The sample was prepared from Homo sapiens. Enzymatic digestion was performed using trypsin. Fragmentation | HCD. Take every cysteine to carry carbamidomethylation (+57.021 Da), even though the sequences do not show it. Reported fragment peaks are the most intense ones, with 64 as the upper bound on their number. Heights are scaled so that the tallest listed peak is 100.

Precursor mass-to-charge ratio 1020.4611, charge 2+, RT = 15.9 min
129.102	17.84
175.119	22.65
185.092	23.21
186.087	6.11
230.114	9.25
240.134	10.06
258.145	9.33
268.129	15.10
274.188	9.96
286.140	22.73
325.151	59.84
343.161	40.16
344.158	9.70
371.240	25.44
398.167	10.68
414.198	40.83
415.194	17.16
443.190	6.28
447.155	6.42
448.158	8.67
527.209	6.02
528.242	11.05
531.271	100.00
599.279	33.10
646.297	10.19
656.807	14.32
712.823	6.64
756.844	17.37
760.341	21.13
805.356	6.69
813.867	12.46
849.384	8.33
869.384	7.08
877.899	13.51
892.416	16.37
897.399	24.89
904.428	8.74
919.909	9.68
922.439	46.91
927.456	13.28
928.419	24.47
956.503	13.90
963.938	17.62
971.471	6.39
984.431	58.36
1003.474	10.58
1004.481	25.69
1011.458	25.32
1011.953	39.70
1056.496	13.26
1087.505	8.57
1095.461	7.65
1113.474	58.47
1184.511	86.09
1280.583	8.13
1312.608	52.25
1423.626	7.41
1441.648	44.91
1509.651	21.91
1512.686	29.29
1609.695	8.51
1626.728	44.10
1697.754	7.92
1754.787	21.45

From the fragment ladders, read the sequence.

Precursor neutral mass is 2038.908 Da (m/z 1020.4611, charge state 2+).

Reading from the C-terminal end, the y series starts at water plus a proton (19.018):
y1 175.119: +156.101 = R
y2 274.188: +99.069 = V
y3 371.240: +97.052 = P
y4 531.271: +160.031 = C(+57.02)
y5 646.297: +115.026 = D
y6 760.341: +114.044 = N
y7 897.399: +137.058 = H
y8 984.431: +87.032 = S
y9 1113.474: +129.043 = E
y10 1184.511: +71.037 = A
y11 1312.608: +128.097 = K
y12 1441.648: +129.040 = E
y13 1512.686: +71.038 = A
y14 1626.728: +114.042 = N
y15 1697.754: +71.026 = A
y16 1754.787: +57.033 = G
Remaining mass between the last y ion and MH+: 285.13 = maybe E + R, or V + W; order not shown

Starting from a proton (1.007), the b series reads from the N-terminus:
b2 185.092: +184.085 = maybe P + S; order not shown
b3 286.140: +101.048 = T
b4 343.161: +57.021 = G
b5 414.198: +71.037 = A
b6 528.242: +114.044 = N
b7 599.279: +71.037 = A
b ion 927.456: +328.177 = a gap of unknown composition
b ion 1056.496: +129.040 = E
b ion 1280.583: +224.087 = maybe H + S; order not shown
b ion 1509.651: +229.068 = maybe D + N; order not shown

Reading, N- to C-terminus: [gap 184.085]TGANAEKAESHNDCPVR (unresolved stretches are given as masses).

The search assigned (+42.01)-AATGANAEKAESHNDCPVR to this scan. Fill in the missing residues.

- (+42.01)-AA: calculated 184.085, observed 184.085
Calculated mass 2038.913 Da; observed 2038.908 Da.

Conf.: secure
Peak annotations:
ion	m/z
y1+	175.119
y2+	274.188
y3+	371.240
y4+	531.271
y5+	646.297
y6+	760.341
y7+	897.399
y8+	984.431
y9+	1113.474
y10+	1184.511
y11+	1312.608
y11++	656.807
y12+	1441.648
y13+	1512.686
y13++	756.844
y14+	1626.728
y14++	813.867
y15+	1697.754
y15++	849.384
y16+	1754.787
y16++	877.899
y17++	928.419
y18++	963.938
b2+	185.092
b3+	286.140
b4+	343.161
b5+	414.198
b6+	528.242
b7+	599.279
b10+	927.456
b11+	1056.496
b13+	1280.583
b15+	1509.651
y9-H2O+	1095.461
y12-H2O+	1423.626
y14-NH3+	1609.695
y14-NH3++	805.356
y16-NH3++	869.384
y17-NH3++	919.909
b3-H2O+	268.129
b4-H2O+	325.151
a3+	258.145
prec-H2O++	1011.458
prec-NH3++	1011.953
int AN	186.087
int ATG	230.114
int TGAN	344.158